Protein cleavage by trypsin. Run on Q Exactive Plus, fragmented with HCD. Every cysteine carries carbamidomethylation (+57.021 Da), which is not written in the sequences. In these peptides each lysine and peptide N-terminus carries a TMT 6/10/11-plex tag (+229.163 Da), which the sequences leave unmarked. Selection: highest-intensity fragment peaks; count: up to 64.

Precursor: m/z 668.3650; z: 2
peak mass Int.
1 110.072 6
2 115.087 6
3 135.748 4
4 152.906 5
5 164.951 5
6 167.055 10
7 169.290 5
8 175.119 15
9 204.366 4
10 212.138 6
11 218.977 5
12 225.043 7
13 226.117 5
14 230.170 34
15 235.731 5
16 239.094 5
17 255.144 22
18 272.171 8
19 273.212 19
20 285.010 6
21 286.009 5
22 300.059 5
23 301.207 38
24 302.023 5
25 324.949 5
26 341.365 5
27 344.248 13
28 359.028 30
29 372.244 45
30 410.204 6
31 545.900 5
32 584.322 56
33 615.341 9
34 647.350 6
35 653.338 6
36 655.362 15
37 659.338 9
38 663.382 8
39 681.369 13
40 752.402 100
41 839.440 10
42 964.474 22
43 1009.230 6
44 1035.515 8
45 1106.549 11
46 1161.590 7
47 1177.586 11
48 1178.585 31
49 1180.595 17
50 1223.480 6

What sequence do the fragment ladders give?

The precursor has m/z 668.3650 and charge 2+, which gives a neutral mass of 1334.715 Da.

y series read C-terminus first; origin at water plus a proton (19.018):
y1 175.119: +156.101 = R
y2 272.171: +97.052 = P
y ion 681.369: +409.198 = an unresolved gap
y ion 964.474: +283.105 = an unresolved gap
y ion 1035.515: +71.041 = A
How far from the last y ion to MH+? 300.21 = A with the terminal +229.16

b series read N-terminus first; origin at a proton (1.007):
b1 301.207: +300.200 = A with the terminal +229.16
b2 372.244: +71.037 = A
b4 584.322: +212.078 = maybe D + P; order not shown
b5 655.362: +71.040 = A
b6 752.402: +97.040 = P
b7 839.440: +87.038 = S
b ion 1161.590: +322.150 = an unresolved gap
Subtracting water and the last b ion from MH+: 156.12 = R

Across the two ladders, b 839.440 to the complement of y 272.171: 225.12 = maybe P + Q; order not shown

These singly charged ions give only part of the sequence: AA(212.078 Da)APS(225.12 Da)PR.

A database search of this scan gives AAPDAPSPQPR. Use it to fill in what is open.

Gap 212.078 -> PD (212.080)
Gap 225.12 -> PQ (225.111)
Total: 1334.715 Da calculated, 1334.715 Da from the precursor.

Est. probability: 0.99
Assignments: b6 (752.402) | b4 (584.322) | b2 (372.244) | b1 (301.207) | intact tag (230.170) | y2-NH3 (255.144) | y9 (964.474) | a1 (273.212) | b5 (655.362) | y1 (175.119) | a2 (344.248) | y6 (681.369) | b7 (839.440) | y10 (1035.515) | y2 (272.171) | b10 (1161.590) | internal PSPQ (410.204) | internal PQ (226.117)